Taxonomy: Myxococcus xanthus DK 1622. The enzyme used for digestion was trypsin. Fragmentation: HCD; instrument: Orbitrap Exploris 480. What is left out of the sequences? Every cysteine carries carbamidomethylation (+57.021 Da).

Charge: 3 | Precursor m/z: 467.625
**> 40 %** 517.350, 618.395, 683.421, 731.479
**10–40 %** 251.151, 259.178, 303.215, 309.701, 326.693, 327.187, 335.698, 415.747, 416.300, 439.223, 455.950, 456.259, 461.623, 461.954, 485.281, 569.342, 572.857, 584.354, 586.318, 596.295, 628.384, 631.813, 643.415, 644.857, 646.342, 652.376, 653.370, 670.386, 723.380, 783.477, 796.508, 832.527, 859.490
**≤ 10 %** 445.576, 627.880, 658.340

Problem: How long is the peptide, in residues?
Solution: Peptide length = 12 residues.

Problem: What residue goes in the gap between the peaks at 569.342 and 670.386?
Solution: A gap of 101.044 fits threonine (T), residue mass 101.048.

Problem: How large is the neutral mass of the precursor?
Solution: By the relation M = (m/z − 1.00728) × 3, M is 1399.853 Da.

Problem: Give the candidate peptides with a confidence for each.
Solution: KQAQITLTTIKR
Chance of being right: 99%

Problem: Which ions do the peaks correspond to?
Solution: 259.178 y(4)^2, 303.215 y(2), 309.701 y(5)^2, 326.693 b(6)-H2O^2, 327.187 b(6)-NH3^2, 335.698 b(6)^2, 416.300 y(3), 456.259 b(4), 461.623 prec-H2O^3, 461.954 prec-NH3^3, 517.350 y(4), 569.342 b(5), 572.857 y(10)^2, 618.395 y(5), 627.880 y(11)-H2O^2, 628.384 y(11)-H2O^2 iso1, 652.376 b(6)-H2O, 670.386 b(6), 731.479 y(6), 783.477 b(7), 832.527 y(7)
Likely also present: HLVVPVNR, charge 2, m/z 467.29; its peaks: 251.151 b(2), 485.281 y(4), 584.354 y(5), 683.421 y(6), 796.508 y(7)